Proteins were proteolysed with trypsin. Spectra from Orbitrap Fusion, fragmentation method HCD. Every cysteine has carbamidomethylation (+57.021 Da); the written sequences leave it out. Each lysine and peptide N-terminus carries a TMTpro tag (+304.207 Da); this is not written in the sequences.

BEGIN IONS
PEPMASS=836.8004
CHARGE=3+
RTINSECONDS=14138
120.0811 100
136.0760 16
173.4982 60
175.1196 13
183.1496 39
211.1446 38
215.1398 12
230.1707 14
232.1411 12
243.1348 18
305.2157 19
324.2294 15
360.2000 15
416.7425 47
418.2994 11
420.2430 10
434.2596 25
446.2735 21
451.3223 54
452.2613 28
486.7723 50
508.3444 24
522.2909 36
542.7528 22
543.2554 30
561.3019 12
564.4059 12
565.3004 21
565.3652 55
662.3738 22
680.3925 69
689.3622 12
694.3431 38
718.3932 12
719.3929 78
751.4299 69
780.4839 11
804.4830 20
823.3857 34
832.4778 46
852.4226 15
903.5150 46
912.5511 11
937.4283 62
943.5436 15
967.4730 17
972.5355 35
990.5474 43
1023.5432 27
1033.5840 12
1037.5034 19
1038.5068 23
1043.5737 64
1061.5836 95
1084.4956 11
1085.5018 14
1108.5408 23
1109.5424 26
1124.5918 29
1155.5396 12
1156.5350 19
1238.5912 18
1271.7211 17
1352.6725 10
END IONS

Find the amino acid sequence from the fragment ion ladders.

Precursor m/z = 836.8004, charge = 3+, neutral mass = 2507.379 Da.

y ladder, starting at 19.018 for water plus a proton, read from the C-terminus:
y1 451.3223: +432.3045 = K(+304.21)
y2 508.3444: +57.0221 = G
y3 565.3652: +57.0208 = G
y4 680.3925: +115.0273 = D
y5 751.4299: +71.0374 = A
y(n) 1023.5432: +272.1133 = a gap of unknown composition
y(n) 1124.5918: +101.0486 = T
Spacing between the final y ion and MH+: 1383.79 = a gap of unknown composition

b ladder, read from the N-terminal end, beginning with a proton (1.007):
b1 420.2430: +419.2357 = D with the terminal +304.21
b3 662.3738: +242.1308 = perhaps E + L/I (order unknown)
b4 719.3929: +57.0191 = G
b5 832.4778: +113.0849 = L/I
b6 903.5150: +71.0372 = A
b7 990.5474: +87.0324 = S
b8 1061.5836: +71.0362 = A
b10 1271.7211: +210.1375 = perhaps L/I + P (order unknown)

Given the precursor mass, the b ion at 1271.7211 and the y ion at 1124.5918 break bonds that are 113.08 apart: L/I

What the steps support is D[242.1308]GLASA[210.1375]LT[272.1133]ADGGK; they leave the rest open. L = Leu or Ile.

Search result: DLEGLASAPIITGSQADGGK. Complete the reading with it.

242.1308: LE, 242.127 by calculation
210.1375: PI, 210.137 by calculation
272.1133: GSQ, 272.112 by calculation
Calculated mass 2507.373 Da; observed 2507.379 Da.

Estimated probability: 0.99
Assignments: 183.1496 = internal-PI-CO | 211.1446 = internal-PI | 215.1398 = internal-IT | 243.1348 = internal-LE | 305.2157 = intact tag | 324.2294 = internal-PII | 420.2430 = b(1) | 451.3223 = y(1) | 508.3444 = y(2) | 565.3652 = y(3) | 662.3738 = b(3) | 680.3925 = y(4) | 719.3929 = b(4) | 751.4299 = y(5) | 804.4830 = a(5) | 832.4778 = b(5) | 903.5150 = b(6) | 972.5355 = b(7)-H2O | 990.5474 = b(7) | 1023.5432 = y(8) | 1033.5840 = a(8) | 1043.5737 = b(8)-H2O | 1061.5836 = b(8) | 1124.5918 = y(9) | 1271.7211 = b(10)
Further peaks fit a co-eluting peptide: EMEENFALEAANYQDTIGR, 3+, precursor 835.74. Ions: 175.1196 = y(1) | 232.1411 = y(2) | 446.2735 = y(4) | 561.3019 = y(5) | 565.3004 = b(2) | 689.3622 = y(6) | 694.3431 = b(3) | 823.3857 = b(4) | 852.4226 = y(7) | 937.4283 = b(5) | 1037.5034 = y(9) | 1084.4956 = b(6) | 1108.5408 = y(10) | 1155.5396 = b(7)